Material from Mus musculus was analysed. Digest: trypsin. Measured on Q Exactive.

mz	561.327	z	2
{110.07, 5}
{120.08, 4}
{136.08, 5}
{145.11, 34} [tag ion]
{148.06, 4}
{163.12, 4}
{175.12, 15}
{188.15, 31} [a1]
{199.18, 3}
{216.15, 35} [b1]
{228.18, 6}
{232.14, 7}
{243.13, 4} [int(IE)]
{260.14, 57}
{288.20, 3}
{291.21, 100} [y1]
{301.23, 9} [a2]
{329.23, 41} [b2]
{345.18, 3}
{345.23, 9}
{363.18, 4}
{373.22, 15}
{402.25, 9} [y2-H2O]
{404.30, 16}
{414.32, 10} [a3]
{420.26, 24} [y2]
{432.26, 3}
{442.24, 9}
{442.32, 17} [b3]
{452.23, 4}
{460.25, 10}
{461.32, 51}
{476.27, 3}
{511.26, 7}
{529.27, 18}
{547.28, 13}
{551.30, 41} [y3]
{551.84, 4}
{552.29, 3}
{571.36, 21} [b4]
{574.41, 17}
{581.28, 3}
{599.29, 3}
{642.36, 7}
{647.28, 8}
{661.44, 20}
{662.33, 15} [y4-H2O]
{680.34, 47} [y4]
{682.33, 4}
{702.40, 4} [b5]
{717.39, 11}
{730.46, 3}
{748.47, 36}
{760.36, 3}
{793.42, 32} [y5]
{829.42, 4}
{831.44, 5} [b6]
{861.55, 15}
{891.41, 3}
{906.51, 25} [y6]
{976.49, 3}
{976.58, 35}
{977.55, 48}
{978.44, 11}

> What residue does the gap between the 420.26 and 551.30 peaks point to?
Delta = 131.04; match: methionine (M) (residue mass 131.04).

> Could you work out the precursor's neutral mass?
Subtract 1.00728 from the m/z and multiply the result by 2: 1120.639 Da.

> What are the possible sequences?
(itraq4)-ALIEMEK(itraq4) (99%)

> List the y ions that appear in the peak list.
y1, y2, y3, y4, y5 and y6.

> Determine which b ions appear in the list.
b1, b2, b3, b4, b5 and b6.